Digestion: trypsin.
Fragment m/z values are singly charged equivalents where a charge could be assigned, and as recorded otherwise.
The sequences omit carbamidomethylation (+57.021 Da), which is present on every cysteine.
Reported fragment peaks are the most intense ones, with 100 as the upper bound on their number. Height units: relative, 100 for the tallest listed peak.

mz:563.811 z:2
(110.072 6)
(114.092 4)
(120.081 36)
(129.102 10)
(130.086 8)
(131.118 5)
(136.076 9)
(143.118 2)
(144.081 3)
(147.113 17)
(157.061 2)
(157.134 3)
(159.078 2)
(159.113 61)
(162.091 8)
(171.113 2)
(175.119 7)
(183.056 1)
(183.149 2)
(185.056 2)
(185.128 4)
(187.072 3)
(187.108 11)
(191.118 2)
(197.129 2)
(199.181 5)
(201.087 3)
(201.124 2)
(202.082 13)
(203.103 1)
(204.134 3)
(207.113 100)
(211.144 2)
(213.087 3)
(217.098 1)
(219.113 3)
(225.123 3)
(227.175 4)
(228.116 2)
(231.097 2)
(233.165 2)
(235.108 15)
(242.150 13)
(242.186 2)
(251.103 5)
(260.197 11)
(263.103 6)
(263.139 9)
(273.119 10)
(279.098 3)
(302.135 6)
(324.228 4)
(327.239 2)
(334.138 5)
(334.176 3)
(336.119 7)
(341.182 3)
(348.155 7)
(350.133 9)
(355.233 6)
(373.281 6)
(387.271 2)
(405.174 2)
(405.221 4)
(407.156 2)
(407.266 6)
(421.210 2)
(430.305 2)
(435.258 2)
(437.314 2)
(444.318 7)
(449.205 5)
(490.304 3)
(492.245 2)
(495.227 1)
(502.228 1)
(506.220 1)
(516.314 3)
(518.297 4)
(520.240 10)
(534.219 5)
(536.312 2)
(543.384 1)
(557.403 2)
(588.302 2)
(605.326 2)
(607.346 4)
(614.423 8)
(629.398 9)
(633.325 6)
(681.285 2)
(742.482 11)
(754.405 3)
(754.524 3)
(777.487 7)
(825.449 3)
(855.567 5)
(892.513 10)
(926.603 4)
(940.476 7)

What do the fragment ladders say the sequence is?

At charge 2+, a precursor m/z of 563.811 gives a neutral mass of 1125.607 Da.

y ions: C-terminus first, starting mass water plus a proton (19.018):
y1 147.113: +128.095 = K
y2 260.197: +113.084 = L/I
y3 373.281: +113.084 = L/I
y4 444.318: +71.037 = A
y5 557.403: +113.085 = L/I
y6 614.423: +57.020 = G
y7 777.487: +163.064 = Y
y8 892.513: +115.026 = D
Intact peptide (MH+) less the final y ion: 234.10 = a gap that could be A + Y, or F + S, or H + P

Reading from the N-terminal end, the b series starts at a proton (1.007):
b2 235.108: +234.101 = a gap that could be A + Y, or F + S, or H + P
b3 350.133: +115.025 = D

These steps get as far as [234.101]DYGLALLK, leaving the gaps open. L is written for L/I.

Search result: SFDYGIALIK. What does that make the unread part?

234.101: SF, 234.100 by calculation
Peptide mass: 1125.607 Da (calculated).

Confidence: almost certain, 99%
Peak annotations: 147.113 [y1], 260.197 [y2], 373.281 [y3], 444.318 [y4], 557.403 [y5], 614.423 [y6], 777.487 [y7], 892.513 [y8], 235.108 [b2], 350.133 [b3], 129.102 [y1-18], 130.086 [y1-17], 242.186 [y2-18], 217.098 [b2-18], 207.113 [a2], 242.150 [int GIA], 334.176 [int YGI], 336.119 [int DYG], 355.233 [int GIAL], 449.205 [int DYGI], 120.081 [Imm-F], 136.076 [Imm-Y]